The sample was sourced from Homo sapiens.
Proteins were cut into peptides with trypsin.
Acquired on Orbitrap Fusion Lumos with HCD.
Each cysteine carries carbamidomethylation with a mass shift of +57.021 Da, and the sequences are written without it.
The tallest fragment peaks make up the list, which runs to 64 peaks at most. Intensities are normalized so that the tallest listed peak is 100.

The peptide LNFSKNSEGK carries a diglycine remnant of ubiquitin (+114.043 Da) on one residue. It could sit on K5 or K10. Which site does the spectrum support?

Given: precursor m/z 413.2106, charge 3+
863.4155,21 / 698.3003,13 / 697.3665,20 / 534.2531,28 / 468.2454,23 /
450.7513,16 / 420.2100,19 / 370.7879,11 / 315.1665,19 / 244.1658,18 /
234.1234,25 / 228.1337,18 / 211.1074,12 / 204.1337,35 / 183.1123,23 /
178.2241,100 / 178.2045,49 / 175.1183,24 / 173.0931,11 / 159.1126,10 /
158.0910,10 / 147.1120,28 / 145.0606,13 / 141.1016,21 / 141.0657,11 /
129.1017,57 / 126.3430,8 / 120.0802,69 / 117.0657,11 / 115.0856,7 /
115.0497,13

The peptide is LNFSK[+114.0429]NSEGK; the site is K5. K5 accounts for y1+ at 147.1120, y2+ at 204.1337 and y4+ at 420.2100, which K10 cannot do.

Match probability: 99%
Assignments: 120.0802: imm. F, 129.1017: y1-H2O+, 147.1120: y1+, 204.1337: y2+, 211.1074: b2-NH3+, 228.1337: b2+, 315.1665: y3-H2O+, 420.2100: y4+, 534.2531: y5+, 863.4155: y7+